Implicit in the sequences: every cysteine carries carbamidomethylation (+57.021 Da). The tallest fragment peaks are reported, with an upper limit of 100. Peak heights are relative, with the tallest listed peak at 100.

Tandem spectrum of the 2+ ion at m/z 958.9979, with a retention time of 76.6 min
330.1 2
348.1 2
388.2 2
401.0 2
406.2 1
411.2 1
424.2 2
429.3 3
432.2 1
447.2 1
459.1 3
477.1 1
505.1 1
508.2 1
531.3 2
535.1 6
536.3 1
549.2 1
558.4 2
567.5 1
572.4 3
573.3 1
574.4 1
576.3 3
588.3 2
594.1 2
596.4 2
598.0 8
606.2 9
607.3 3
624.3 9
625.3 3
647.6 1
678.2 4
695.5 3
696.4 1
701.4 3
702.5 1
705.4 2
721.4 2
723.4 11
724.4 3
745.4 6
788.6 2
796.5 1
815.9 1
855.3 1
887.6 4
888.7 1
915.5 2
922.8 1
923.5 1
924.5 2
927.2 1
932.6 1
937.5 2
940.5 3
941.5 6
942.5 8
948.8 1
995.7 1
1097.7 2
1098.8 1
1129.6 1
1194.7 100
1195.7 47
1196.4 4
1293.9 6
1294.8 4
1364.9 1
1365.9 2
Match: EFEFAVPPIVTLFHDR
Chance of being right: 0.99
Close rivals: -
PTMs: none
Explained intensity: 65%
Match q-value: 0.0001
Protein match: Uncharacterized protein (Tb10.6k15.1920, Q38AB0)
Residues: 94-109
Neutral mass: 1915.981 Da
Residues whose order the peaks leave open: E1-A5, P8-I9, T11-R16
Fragment assignments: 788.6 y(6) | 887.6 y(7) | 1097.7 y(9) | 1194.7 y(10) | 598.0 y(10)^2+ | 1293.9 y(11) | 624.3 b(5) | 723.4 b(6) | 606.2 b(5)-H2O | 705.4 b(6)-H2O | 695.5 a(6) | 625.3 b(5) isotope | 724.4 b(6) isotope | 888.7 y(7) isotope | 1098.8 y(9) isotope | 1195.7 y(10) isotope | 1294.8 y(11) isotope

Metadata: The analysed material came from Trypanosoma brucei brucei TREU927. Sample conditions: strain: TREU927; material: affinity-purified mitoribosomal small subunit assembly intermediate. Cleaved with trypsin. Acquired on LTQ Orbitrap Elite. Fragment masses are of low resolution, good to about 0.5 m/z.